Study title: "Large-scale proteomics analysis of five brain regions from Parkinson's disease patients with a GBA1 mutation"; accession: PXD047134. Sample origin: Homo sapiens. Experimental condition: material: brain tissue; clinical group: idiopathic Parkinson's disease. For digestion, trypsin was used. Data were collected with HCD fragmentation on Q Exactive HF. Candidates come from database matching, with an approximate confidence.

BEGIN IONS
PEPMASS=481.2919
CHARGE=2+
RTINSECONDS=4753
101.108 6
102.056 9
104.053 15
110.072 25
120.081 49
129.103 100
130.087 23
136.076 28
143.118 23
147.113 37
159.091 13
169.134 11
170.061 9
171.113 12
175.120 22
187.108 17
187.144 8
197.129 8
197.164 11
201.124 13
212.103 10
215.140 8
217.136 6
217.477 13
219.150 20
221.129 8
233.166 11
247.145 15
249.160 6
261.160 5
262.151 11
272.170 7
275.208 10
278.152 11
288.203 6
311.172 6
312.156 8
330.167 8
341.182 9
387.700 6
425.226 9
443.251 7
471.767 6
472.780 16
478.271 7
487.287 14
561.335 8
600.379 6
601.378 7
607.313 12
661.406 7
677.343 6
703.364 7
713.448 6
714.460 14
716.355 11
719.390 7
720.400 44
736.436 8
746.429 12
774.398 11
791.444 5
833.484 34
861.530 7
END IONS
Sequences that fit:
  KLLESLMK (almost certain)
Modified residues: none
Elemental formula: C43H80N10O12S
Mass error: +1.5 ppm
Share of listed intensity explained: 38%
Bonds covered: 6 of 7
Organism: Homo sapiens
Measured neutral mass: 960.569 Da
Stretches of unproven order: S5-L6
Ions assigned: a1 = 101.108 | imm E = 102.056 | imm M = 104.053 | y1-H2O = 129.103 | y1-NH3 = 130.087 | y1 = 147.113 | y2 = 278.152 | internal LES-H2O = 312.156 | internal LES = 330.167 | internal LLES = 443.251 | prec-NH3²⁺ = 472.780 | y4 = 478.271 | y5 = 607.313 | y6 = 720.400 | y7 = 833.484